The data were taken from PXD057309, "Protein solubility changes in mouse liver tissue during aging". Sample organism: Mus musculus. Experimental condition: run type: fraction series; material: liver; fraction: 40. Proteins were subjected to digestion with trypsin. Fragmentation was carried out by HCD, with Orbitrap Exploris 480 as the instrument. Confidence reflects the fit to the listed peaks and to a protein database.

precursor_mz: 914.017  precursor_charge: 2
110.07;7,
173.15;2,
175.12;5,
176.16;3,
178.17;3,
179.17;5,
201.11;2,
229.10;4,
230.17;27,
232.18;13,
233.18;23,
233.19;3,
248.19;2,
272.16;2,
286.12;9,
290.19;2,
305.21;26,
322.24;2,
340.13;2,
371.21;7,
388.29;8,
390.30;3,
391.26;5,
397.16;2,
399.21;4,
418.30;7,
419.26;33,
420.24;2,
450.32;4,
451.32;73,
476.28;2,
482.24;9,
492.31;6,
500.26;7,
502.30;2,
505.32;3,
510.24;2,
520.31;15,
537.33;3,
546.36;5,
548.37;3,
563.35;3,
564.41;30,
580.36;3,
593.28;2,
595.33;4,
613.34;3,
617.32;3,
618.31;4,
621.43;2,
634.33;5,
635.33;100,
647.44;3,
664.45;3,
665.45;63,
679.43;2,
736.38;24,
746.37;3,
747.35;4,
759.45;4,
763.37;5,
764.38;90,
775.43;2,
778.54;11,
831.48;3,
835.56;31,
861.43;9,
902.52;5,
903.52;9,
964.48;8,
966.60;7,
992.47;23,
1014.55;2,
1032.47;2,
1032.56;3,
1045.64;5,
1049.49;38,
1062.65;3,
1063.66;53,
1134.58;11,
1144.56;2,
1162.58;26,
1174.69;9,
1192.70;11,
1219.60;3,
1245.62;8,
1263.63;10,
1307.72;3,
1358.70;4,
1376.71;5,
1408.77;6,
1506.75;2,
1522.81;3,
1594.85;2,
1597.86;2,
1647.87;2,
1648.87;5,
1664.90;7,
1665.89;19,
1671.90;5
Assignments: 451.32 -> y1 +K(+304.21); 564.41 -> y2 +L; 665.45 -> y3 +T; 778.54 -> y4 +I; 835.56 -> y5 +G; 966.60 -> y6 +M; 1063.66 -> y7 +P; 1192.70 -> y8 +E; 1307.72 -> y9 +D; 1408.77 -> y10 +T; 419.26 -> b1 +(+304.21)-N; 520.31 -> b2 +T; 635.33 -> b3 +D; 764.38 -> b4 +E; 861.43 -> b5 +P; 992.47 -> b6 +M; 1049.49 -> b7 +G; 1162.58 -> b8 +I; 1263.63 -> b9 +T; 1376.71 -> b10 +L; 647.44 -> y3-H2O; 1045.64 -> y7-H2O; 1174.69 -> y8-H2O; 502.30 -> b2-H2O; 617.32 -> b3-H2O; 618.31 -> b3-NH3; 746.37 -> b4-H2O; 747.35 -> b4-NH3; 1032.47 -> b7-NH3; 1144.56 -> b8-H2O; 1245.62 -> b9-H2O; 1358.70 -> b10-H2O; 391.26 -> a1; 492.31 -> a2; 736.38 -> a4; 964.48 -> a6; 1134.58 -> a8; 201.11 -> internal-PM-CO; 229.10 -> internal-PM; 272.16 -> internal-GIT; 286.12 -> internal-PMG; 399.21 -> internal-PMGI; 500.26 -> internal-PMGIT; 613.34 -> internal-PMGITL; 305.21 -> tag ion
Peptide call: (+304.21)-NTDEPMGITLK(+304.21)
Assignment confidence: almost certain
Chemical formula: C67[13C]14H137N15[15N]4O25S
Share of listed intensity explained: 75%
Bond coverage: 10 of 10
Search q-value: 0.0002
Protein: Peripheral plasma membrane protein CASK (Cask, O70589)
Location: 496-506
Taxon: Mus musculus
Order not fixed by the main ion series: none